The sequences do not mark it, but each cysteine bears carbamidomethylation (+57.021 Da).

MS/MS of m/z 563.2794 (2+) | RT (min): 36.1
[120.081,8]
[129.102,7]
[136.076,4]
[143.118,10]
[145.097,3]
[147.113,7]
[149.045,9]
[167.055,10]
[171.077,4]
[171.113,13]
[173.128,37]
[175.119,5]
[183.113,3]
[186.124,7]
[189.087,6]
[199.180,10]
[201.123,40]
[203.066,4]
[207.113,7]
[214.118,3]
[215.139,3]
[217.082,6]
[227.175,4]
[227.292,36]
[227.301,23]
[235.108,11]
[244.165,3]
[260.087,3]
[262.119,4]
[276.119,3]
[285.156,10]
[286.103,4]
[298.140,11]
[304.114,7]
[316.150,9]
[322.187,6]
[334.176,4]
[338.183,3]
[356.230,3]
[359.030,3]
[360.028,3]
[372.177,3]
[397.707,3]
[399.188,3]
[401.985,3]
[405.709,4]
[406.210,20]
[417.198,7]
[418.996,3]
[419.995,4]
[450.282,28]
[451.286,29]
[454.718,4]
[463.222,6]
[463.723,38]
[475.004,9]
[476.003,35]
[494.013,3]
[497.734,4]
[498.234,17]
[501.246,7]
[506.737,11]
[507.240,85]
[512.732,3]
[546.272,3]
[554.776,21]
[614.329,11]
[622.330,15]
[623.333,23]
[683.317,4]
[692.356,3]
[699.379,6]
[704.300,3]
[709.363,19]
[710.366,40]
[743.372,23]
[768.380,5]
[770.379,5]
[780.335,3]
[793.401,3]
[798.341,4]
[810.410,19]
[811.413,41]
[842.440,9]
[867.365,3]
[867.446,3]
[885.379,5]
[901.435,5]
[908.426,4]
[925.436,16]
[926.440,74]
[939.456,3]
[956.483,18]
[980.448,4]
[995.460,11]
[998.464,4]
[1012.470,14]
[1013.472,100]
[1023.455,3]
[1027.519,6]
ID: ISDTSGDFRK
Estimated confidence: very strong, 99%
Modifications: none | Elemental formula: C47H76N14O18 | Calculated monoisotopic mass: 1124.5462 Da | Error: -1.7 ppm | Intensity explained: 23% | Bonds covered: 7 of 9 | Neutral mass: 1124.544 Da | Specificity: one end was not made by the enzyme | Order not fixed by the main ion series: G6-D7, F8-R9
Fragment assignments: y1 (147.11), y3 (450.28), y5 (622.33), y6 (709.36), y7 (810.41), y7++ (405.71), y8 (925.44), y8++ (463.22), y9 (1012.47), y9++ (506.74), b2 (201.12), b3 (316.15), b4 (417.20), y1-H2O (129.10), y9-H2O++ (497.73), b2-H2O (183.11), b3-H2O (298.14), b4-H2O (399.19), a2 (173.13), internal-SGD (260.09), internal-SDT-H2O (286.10), internal-SDT (304.11), immonium F (120.08)

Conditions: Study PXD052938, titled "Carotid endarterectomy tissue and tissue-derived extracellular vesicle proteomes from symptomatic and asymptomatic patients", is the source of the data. The sample is from Homo sapiens. The proteins had been digested by trypsin. Spectra were acquired by HCD fragmentation; the instrument was Orbitrap Exploris 480.